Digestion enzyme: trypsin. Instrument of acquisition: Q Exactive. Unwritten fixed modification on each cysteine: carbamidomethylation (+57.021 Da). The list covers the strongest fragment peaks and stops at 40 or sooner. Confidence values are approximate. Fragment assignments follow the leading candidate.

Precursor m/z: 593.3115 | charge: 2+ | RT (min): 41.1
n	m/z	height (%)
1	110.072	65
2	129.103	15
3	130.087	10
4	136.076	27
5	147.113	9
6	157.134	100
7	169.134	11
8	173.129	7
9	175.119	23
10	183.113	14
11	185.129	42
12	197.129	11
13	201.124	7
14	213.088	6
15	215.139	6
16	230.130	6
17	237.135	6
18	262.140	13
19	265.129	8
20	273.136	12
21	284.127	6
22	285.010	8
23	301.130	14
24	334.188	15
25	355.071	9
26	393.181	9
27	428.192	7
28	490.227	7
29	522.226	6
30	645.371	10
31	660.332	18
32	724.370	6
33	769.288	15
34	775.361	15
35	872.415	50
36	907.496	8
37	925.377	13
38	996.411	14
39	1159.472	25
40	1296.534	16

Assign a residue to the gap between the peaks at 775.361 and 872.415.
The residue matching the gap of 97.054 is proline (P), residue mass 97.053.

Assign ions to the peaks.
y1 +R = 175.119; y4 +EAD = 490.227; y6 +AV = 660.332; y7 +D = 775.361; y8 +P = 872.415; b2 +VT = 201.124; b2-H2O = 183.113; a2 = 173.129; internal-PDA = 284.127

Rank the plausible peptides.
{"VTLPDAVEADR": 0.99}
Probable co-eluting peptide: AIVPVHYAGVSCEMDK (3+, m/z 592.62): y1 = 147.113; b2 = 185.129; y2 = 262.140; y3 = 393.181; y4 = 522.226; y6 = 769.288; y8 = 925.377; y9 = 996.411; y10 = 1159.472; y11 = 1296.534